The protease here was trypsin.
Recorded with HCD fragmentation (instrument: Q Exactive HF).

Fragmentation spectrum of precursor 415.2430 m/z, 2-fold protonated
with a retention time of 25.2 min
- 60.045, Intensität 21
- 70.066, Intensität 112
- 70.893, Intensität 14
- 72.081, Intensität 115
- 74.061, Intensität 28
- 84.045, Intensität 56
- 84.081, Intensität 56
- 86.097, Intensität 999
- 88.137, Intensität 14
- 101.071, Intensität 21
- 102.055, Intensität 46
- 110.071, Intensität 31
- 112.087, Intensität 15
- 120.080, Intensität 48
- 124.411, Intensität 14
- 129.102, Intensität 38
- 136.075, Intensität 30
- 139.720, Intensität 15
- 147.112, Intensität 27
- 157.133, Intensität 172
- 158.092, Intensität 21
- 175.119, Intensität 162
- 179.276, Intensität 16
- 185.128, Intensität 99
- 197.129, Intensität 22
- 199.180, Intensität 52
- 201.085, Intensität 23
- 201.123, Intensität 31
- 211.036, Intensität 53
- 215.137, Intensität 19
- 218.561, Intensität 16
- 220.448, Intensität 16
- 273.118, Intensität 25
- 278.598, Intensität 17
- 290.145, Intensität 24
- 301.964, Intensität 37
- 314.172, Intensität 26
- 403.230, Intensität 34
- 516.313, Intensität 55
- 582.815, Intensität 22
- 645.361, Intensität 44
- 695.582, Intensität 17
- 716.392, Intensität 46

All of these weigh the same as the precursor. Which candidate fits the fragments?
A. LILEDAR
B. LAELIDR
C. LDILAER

B = LAELIDR.

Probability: 98%
What each peak is: 175.119 [y1], 290.145 [y2], 403.230 [y3], 516.313 [y4], 645.361 [y5], 716.392 [y6], 185.128 [b2], 314.172 [b3], 158.092 [y1-17], 273.118 [y2-17], 157.133 [a2], 201.085 [int AE], 84.045 [E-18 immonium], 86.097 [L/I immonium], 102.055 [E immonium], 112.087 [R-17 immonium]